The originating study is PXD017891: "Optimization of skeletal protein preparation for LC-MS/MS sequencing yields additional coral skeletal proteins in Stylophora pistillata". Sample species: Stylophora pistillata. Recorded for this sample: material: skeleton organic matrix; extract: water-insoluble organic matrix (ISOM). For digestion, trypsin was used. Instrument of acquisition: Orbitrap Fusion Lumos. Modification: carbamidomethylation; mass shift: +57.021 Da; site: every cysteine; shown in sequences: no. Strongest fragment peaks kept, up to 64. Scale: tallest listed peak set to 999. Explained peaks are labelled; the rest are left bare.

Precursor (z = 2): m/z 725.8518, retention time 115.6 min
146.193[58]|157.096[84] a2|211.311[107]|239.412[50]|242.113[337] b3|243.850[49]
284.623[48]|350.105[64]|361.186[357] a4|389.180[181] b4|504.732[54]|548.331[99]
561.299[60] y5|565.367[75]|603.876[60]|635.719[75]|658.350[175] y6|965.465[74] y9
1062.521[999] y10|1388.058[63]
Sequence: SPGFPGSYPPSTTR - 90%
Monoisotopic mass: 1449.6888 Da; Mass error: +0.1 ppm; Backbone bonds with an ion: 5 of 13; Source protein: CUB domain-containing protein (AWC38_SpisGene1633, A0A2B4SXD0); Position in protein: 152-165; Taxon: Stylophora pistillata; Neutral mass: 1449.689 Da